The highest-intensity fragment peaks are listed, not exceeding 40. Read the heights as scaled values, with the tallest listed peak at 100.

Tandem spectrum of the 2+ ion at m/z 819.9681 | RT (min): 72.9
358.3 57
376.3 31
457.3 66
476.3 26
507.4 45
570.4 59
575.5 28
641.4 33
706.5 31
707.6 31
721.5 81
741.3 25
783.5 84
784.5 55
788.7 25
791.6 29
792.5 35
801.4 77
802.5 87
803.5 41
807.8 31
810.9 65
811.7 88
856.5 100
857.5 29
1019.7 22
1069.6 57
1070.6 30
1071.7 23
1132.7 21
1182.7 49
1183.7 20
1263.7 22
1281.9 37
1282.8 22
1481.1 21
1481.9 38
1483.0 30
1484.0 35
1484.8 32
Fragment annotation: 358.3 = b1, 376.3 = y1, 457.3 = b2, 507.4 = y2, 570.4 = b3, 641.4 = y9(2+), 741.3 = b5, 783.5 = y4, 810.9 = p-H2O(2+), 856.5 = b6, 857.5 = b6+i, 1019.7 = b7, 1069.6 = y7, 1070.6 = y7+i, 1132.7 = b8, 1182.7 = y8, 1183.7 = y8+i, 1263.7 = b9, 1281.9 = y9, 1282.8 = y9+i
Top candidate: [TMT6plex]-QVLGNDYIMK[TMT6plex] (confidence 99%)
Modifications: a TMT 6/10/11-plex tag on the N-terminus and a TMT 6/10/11-plex tag on K10; Elemental formula: C68[13C]8H125N15[15N]2O20S; Monoisotopic mass: 1637.9217 Da; Error: -0.0 ppm; Bonds covered: 8 of 9; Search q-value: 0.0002; Observed mass: 1637.922 Da; Residues the ladder does not order: G4-N5

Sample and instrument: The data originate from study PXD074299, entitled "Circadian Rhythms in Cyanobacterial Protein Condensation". Taxon: Synechococcus elongatus PCC 7942 = FACHB-805. The digestion used trypsin. For these measurements the instrument was Orbitrap Fusion Lumos and fragmentation was done by CID. Expect fragment mass errors of up to 0.5 m/z.